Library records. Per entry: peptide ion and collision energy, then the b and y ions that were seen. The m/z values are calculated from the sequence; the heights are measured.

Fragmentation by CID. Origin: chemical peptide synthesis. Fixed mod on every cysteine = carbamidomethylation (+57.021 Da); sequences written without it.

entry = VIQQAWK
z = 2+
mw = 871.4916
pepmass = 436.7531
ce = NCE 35
mz           abundance    Annotation
======================================
147.113      4            y(1)
213.160      26           b(2)
330.677      10           y(5)^2
333.192      11           y(2)
341.218      8            b(3)
387.219      4            y(6)^2
404.229      12           y(3)
469.277      2            b(4)
532.288      15           y(4)
540.314      8            b(5)
660.346      100          y(5)
726.393      9            b(6)
773.430      4            y(6)
$$$$

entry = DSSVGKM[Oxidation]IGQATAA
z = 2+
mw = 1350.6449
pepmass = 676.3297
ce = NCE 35
mz           abundance    Annotation
======================================
203.066      1            b(2)
262.140      4            y(3)
290.098      1            b(3)
333.177      5            y(4)
361.163      1            b(7)^2
389.167      3            b(4)
446.188      3            b(5)
446.216      3            b(9)^2
453.739      1            y(9)^2
461.235      3            y(5)
482.250      1            y(10)^2
510.245      6            b(10)^2
518.257      13           y(6)
531.784      11           y(11)^2
545.763      28           b(11)^2
574.283      10           b(6)
575.300      11           y(12)^2
596.287      100          b(12)^2
618.816      4            y(13)^2
631.806      65           b(13)^2
721.319      4            b(7)
778.376      2            y(8)
834.403      27           b(8)
891.424      8            b(9)
906.471      3            y(9)
963.493      16           y(10)
1019.483     21           b(10)
1062.561     1            y(11)
1090.520     19           b(11)
1149.593     1            y(12)
1191.567     4            b(12)
1262.604     1            b(13)
$$$$

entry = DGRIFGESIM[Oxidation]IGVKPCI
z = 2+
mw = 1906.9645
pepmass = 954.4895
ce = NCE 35
mz           abundance    Annotation
======================================
292.133      3            y(2)
329.157      3            b(3)
389.185      43           y(3)
431.706      1            b(8)^2
442.241      3            b(4)
467.248      1            y(8)^2
517.280      21           y(4)
561.766      3            b(10)^2
567.307      1            y(10)^2
589.309      6            b(5)
616.349      2            y(5)
618.308      2            b(11)^2
646.331      5            b(6)
646.819      5            b(12)^2
660.339      3            y(12)^2
673.370      12           y(6)
696.353      2            b(13)^2
733.873      1            y(13)^2
760.401      2            b(14)^2
775.373      17           b(7)
786.454      7            y(7)
790.415      3            y(14)^2
808.927      9            b(15)^2
862.405      9            b(8)
868.465      6            y(15)^2
888.942      9            b(16)^2
896.976      100          y(16)^2
933.490      14           y(8)
975.489      8            b(9)
1046.574     2            y(9)
1122.525     10           b(10)
1133.606     8            y(10)
1235.609     14           b(11)
1262.648     2            y(11)
1292.630     7            b(12)
1319.670     2            y(12)
1391.699     36           b(13)
1466.738     2            y(13)
1519.794     50           b(14)
1579.822     1            y(14)
1616.846     1            b(15)
$$$$

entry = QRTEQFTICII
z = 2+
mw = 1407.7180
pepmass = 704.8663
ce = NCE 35
mz           abundance    Annotation
======================================
245.186      6            y(2)
285.167      2            b(2)
322.162      1            b(5)^2
386.215      2            b(3)
405.217      32           y(3)
446.220      3            b(7)^2
502.762      5            b(8)^2
515.257      7            b(4)
518.301      12           y(4)
582.777      73           b(9)^2
619.348      11           y(5)
639.319      100          b(10)^2
643.316      10           b(5)
766.417      7            y(6)
790.384      16           b(6)
891.432      14           b(7)
894.475      3            y(7)
1004.516     70           b(8)
1023.518     1            y(8)
1124.566     3            y(9)
1164.547     21           b(9)
1277.631     1            b(10)
1280.667     1            y(10)
$$$$

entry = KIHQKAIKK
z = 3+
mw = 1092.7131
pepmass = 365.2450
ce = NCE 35
mz           abundance    Annotation
======================================
138.108      1            y(2)^2
147.113      4            y(1)
230.168      1            y(4)^2
242.186      2            b(2)
254.156      1            b(4)^2
275.208      1            y(2)
318.203      8            b(5)^2
353.722      100          b(6)^2
358.245      4            y(6)^2
379.245      4            b(3)
388.292      1            y(3)
410.264      3            b(7)^2
426.774      7            y(7)^2
459.329      3            y(4)
474.311      18           b(8)^2
483.316      30           y(8)^2
507.304      1            b(4)
587.424      1            y(5)
635.399      1            b(5)
706.436      1            b(6)
715.482      1            y(6)
819.520      2            b(7)
$$$$

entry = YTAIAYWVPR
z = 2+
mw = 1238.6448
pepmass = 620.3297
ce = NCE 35
mz           abundance    Annotation
======================================
175.119      1            y(1)
265.118      10           b(2)
272.172      39           y(2)
336.155      12           b(3)
360.695      1            y(5)^2
371.240      36           y(3)
396.214      1            y(6)^2
449.239      21           b(4)
452.756      1            y(7)^2
488.274      6            y(8)^2
520.277      25           b(5)
538.798      2            y(9)^2
557.319      46           y(4)
683.340      19           b(6)
720.383      79           y(5)
791.420      100          y(6)
869.419      20           b(7)
904.504      22           y(7)
968.488      30           b(8)
975.541      38           y(8)
1065.540     2            b(9)
1076.589     2            y(9)
$$$$

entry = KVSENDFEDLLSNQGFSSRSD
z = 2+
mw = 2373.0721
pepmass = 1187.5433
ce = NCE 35
mz           abundance    Annotation
======================================
377.178      4            y(3)
444.245      5            b(4)
464.210      7            y(4)
551.242      15           y(5)
558.288      5            b(5)
589.272      15           b(10)^2
599.278      18           y(11)^2
645.814      2            b(11)^2
673.315      24           b(6)
689.330      2            b(12)^2
698.310      13           y(6)
713.334      3            y(13)^2
746.352      2            b(13)^2
755.332      39           y(7)
810.381      10           b(14)^2
820.384      6            b(7)
851.389      3            y(15)^2
883.390      20           y(8)
908.903      3            y(16)^2
949.426      16           b(8)
965.924      4            y(17)^2
997.433      40           y(9)
999.458      4            b(18)^2
1030.446     4            y(18)^2
1064.453     51           b(9)
1073.962     6            y(19)^2
1077.509     11           b(19)^2
1084.465     100          y(10)
1121.025     24           b(20)^2
1123.496     48           y(20)^2
1177.537     10           b(10)
1197.549     29           y(11)
1290.621     35           b(11)
1310.634     74           y(12)
1377.653     8            b(12)
1425.661     32           y(13)
1491.696     6            b(13)
1554.703     20           y(14)
1619.755     9            b(14)
1676.776     3            b(15)
1701.771     44           y(15)
1816.798     11           y(16)
1823.845     5            b(16)
1910.877     4            b(17)
1930.841     8            y(17)
1997.909     1            b(18)
$$$$

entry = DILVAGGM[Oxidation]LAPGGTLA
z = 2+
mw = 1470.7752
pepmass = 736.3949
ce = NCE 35
mz           abundance    Annotation
======================================
229.118      2            b(2)
304.187      1            y(3)
342.202      6            b(3)
361.208      1            y(4)
418.230      2            y(5)
441.271      11           b(4)
512.308      7            b(5)
515.282      85           y(6)
569.329      7            b(6)
586.320      13           y(7)
626.351      16           b(7)
699.404      9            y(8)
773.386      4            b(8)
846.439      2            y(9)
886.470      14           b(9)
903.460      2            y(10)
957.507      100          b(10)
960.482      10           y(11)
1031.519     17           y(12)
1054.560     2            b(11)
1111.582     4            b(12)
1130.587     4            y(13)
1168.603     2            b(13)
1243.672     1            y(14)
1269.651     11           b(14)
1356.755     1            y(15)
1382.735     1            b(15)
$$$$

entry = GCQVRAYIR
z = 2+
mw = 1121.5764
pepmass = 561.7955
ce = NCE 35
mz           abundance    Annotation
======================================
175.119      29           y(1)
218.059      12           b(2)
288.203      9            y(2)
301.147      1            b(5)^2
336.666      1            b(6)^2
339.706      2            y(5)^2
346.118      12           b(3)
389.240      7            y(6)^2
418.198      6            b(7)^2
445.186      10           b(4)
451.266      18           y(3)
453.269      18           y(7)^2
474.740      3            b(8)^2
522.303      49           y(4)
533.285      11           y(8)^2
601.287      23           b(5)
672.325      11           b(6)
678.405      3            y(5)
777.473      2            y(6)
835.388      42           b(7)
905.532      2            y(7)
948.472      100          b(8)
1065.562     1            y(8)
$$$$